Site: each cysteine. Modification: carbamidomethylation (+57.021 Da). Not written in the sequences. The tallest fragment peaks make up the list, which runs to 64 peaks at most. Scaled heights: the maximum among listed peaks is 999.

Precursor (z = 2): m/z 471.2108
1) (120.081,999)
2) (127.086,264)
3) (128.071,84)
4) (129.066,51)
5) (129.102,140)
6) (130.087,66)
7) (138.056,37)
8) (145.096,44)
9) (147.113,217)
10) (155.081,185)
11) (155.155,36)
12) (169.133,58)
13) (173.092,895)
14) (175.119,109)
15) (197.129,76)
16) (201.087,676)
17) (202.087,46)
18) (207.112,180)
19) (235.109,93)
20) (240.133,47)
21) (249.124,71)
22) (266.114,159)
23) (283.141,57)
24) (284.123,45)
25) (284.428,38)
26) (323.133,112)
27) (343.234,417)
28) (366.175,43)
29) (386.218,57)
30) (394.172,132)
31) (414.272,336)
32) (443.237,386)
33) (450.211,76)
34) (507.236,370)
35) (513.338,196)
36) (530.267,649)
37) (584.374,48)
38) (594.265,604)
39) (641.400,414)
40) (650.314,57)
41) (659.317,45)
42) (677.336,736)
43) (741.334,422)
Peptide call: AEFSGGAM[Oxidation]R
Match probability: 0.99
Other possibilities: -
Formula: C38H60N12O14S
Monoisotopic mass: 940.4073 Da
Precursor error: -0.2 ppm
Matched intensity: 64%
Cleavages seen: 5 of 8
From protein: Cytochrome b561 and DOMON domain-containing At3g25290-like (OLEA9_A029057, A0A8S0QED5)
Observed mass: 940.407 Da
Order taken from the database: A1-E2, G6-M8
Identified fragments: immonium F (120.081), a2 (173.092), y7-CH4SO (677.336), b2 (201.087), y6-CH4SO (530.267), y6 (594.265), y7 (741.334), y5-CH4SO (443.237), y5 (507.236), int. FS-CO (207.112), y1 (175.119), int. FS (235.109), y4 (450.211), int. GA (129.066)

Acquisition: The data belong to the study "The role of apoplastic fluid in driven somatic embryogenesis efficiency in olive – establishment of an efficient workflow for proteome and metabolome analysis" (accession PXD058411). The sample derives from Olea europaea subsp. europaea. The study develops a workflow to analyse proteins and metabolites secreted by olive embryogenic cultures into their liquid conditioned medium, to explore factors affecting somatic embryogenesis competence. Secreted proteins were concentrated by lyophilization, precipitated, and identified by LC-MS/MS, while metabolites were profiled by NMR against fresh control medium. Sample conditions: strain: cultivar Galega vulgar, embryogenic line; material: conditioned culture medium (secretome). Protease used: trypsin. Data were collected on Orbitrap Exploris 240.